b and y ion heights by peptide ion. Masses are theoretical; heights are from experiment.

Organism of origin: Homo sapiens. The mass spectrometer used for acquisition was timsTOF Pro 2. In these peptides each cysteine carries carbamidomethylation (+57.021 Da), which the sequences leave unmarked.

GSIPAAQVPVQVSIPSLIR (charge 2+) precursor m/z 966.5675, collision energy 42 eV
258.145 51 b3
488.319 55 y4
497.272 73 b6
585.372 100 y5
625.330 49 b7
698.456 47 y6
724.399 64 b8
785.488 45 y7
884.556 27 y8
920.520 13 b10
1012.615 53 y9
1208.736 47 y11

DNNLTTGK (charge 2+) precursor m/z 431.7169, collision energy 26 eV
204.134 38 y2
230.077 28 b2
305.182 41 y3
344.120 66 b3
406.230 100 y4
457.204 27 b4
519.314 57 y5
558.252 22 b5
633.357 41 y6
747.400 20 y7

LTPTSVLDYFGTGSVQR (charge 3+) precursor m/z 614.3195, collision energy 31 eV
215.139 50 b2
312.192 34 b3
402.246 27 y3
413.239 35 b4
489.278 39 y4
546.299 71 y5
599.340 43 b6
621.809 44 y11++
647.347 58 y6
671.344 9 y12++
704.369 100 y7
712.424 8 b7
813.910 36 y15++
827.451 8 b8
851.437 39 y8
990.514 8 b9
1014.500 20 y9
1129.527 41 y10

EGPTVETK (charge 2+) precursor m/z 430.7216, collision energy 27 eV
248.160 15 y2
377.203 40 y3
385.172 14 b4
476.271 49 y4
484.240 11 b5
577.319 100 y5
674.372 28 y6
731.393 15 y7

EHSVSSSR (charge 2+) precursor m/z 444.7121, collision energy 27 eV
262.151 11 y2
267.109 100 b2
349.183 41 y3
354.141 24 b3
436.215 84 y4
535.283 58 y5
622.315 83 y6
759.374 37 y7

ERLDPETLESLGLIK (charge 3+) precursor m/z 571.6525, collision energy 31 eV
260.197 15 y2
373.281 37 y3
399.235 10 b3
421.206 26 b7++
430.302 41 y4
436.776 20 y8++
477.748 25 b8++
514.262 60 b4
542.269 22 b9++
543.386 13 y5
600.348 19 y11++
611.315 25 b5
630.419 28 y6
714.403 4 y13++
740.357 29 b6
759.461 100 y7
792.454 11 y14++
841.405 20 b7
872.545 10 y8
954.489 16 b8
973.593 4 y9